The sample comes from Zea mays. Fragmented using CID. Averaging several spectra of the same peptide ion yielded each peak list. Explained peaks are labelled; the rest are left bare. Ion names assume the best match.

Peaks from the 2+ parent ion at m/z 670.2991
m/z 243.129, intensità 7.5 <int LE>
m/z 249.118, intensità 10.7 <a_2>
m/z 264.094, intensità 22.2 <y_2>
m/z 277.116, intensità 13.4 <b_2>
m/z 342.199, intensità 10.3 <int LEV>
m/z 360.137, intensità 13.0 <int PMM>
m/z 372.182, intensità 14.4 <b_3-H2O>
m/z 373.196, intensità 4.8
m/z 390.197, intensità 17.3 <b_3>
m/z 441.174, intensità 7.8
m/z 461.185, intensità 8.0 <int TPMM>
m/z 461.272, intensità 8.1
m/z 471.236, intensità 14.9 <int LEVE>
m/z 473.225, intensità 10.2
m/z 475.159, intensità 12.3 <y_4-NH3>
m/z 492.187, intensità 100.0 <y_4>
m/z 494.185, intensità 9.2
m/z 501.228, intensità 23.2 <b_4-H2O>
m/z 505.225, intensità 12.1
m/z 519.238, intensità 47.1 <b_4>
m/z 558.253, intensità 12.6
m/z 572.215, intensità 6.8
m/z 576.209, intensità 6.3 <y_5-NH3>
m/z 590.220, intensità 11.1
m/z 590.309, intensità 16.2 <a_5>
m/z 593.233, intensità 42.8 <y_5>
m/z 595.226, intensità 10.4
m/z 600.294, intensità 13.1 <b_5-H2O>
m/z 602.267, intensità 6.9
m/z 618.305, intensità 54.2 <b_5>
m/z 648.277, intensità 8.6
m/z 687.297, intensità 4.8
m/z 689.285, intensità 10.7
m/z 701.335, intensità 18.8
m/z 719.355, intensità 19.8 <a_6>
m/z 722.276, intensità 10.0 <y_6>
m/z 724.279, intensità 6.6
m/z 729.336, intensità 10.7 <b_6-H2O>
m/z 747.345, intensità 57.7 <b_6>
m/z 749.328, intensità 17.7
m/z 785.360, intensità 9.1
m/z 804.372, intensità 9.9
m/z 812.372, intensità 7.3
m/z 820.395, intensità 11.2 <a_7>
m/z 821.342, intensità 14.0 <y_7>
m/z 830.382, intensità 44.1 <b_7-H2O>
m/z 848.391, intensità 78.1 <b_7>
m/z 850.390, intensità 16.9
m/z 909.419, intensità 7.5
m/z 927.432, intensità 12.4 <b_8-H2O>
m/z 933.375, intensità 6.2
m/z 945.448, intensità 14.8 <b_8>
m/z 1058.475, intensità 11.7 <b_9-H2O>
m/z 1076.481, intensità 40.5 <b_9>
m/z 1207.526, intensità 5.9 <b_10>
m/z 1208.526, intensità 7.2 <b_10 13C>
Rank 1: EFLEVETPMMN
Confidence in the match: 0.99
Modifications: none | Molecular formula: C58H90N12O20S2 | Intensity explained: 78% | Bond coverage: 9 of 10 | Residues whose order the peaks leave open: E1-F2